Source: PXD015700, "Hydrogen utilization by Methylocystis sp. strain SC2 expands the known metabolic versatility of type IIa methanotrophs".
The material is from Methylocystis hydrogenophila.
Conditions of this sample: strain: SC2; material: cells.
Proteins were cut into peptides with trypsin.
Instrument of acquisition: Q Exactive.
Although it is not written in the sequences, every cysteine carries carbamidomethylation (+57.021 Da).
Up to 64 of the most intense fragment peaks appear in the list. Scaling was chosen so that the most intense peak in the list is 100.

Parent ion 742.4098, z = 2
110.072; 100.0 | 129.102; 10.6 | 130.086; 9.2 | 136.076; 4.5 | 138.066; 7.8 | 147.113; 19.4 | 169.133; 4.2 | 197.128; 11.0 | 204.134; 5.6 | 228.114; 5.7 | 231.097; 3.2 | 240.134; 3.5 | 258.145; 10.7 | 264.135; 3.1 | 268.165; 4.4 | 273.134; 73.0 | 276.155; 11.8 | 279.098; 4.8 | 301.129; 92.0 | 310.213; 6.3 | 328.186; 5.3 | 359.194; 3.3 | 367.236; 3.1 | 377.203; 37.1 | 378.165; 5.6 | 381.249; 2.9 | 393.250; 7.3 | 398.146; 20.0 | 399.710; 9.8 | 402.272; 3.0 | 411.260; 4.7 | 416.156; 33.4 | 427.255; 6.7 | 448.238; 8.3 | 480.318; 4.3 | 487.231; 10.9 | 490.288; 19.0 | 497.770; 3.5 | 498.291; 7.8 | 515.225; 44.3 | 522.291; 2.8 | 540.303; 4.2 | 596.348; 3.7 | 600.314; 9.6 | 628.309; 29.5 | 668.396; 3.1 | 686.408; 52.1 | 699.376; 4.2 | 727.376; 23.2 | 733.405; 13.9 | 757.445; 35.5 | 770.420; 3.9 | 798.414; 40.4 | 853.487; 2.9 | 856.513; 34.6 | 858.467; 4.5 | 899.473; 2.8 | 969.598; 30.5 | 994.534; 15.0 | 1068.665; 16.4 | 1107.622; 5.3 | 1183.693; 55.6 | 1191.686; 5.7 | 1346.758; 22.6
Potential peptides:
1. HYDVIVAPVITEK - 0.99
Precursor mass error: -2.1 ppm; Matched intensity: 93%; Bond coverage: 12 of 12; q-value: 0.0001; Neutral mass: 1482.805 Da
Peak identities:
ion	m/z
immonium H	110.072
y1-H2O	129.102
y1-NH3	130.086
immonium Y	136.076
y1	147.113
int(PV-CO)	169.133
int(PV)	197.128
int(TE)	231.097
y2-H2O	258.145
int(VAP)	268.165
a2	273.134
y2	276.155
int(YD)	279.098
b2	301.129
int(PVI)	310.213
int(DVI)	328.186
y3-H2O	359.194
int(VAPV)	367.236
y3	377.203
int(YDV)	378.165
int(IVAP)	381.249
b3-H2O	398.146
b7++	399.710
int(PVIT)	411.260
b3	416.156
int(DVIV)	427.255
b8++	448.238
a4	487.231
y4	490.288
b9++	497.770
b4	515.225
int(PVITE)	540.303
a5	600.314
b5	628.309
y6-H2O	668.396
y6	686.408
b6	727.376
parent-H2O++	733.405
y7	757.445
a7	770.420
b7	798.414
y8	856.513
y9	969.598
b9	994.534
y10	1068.665
b10	1107.622
y11	1183.693
y12	1346.758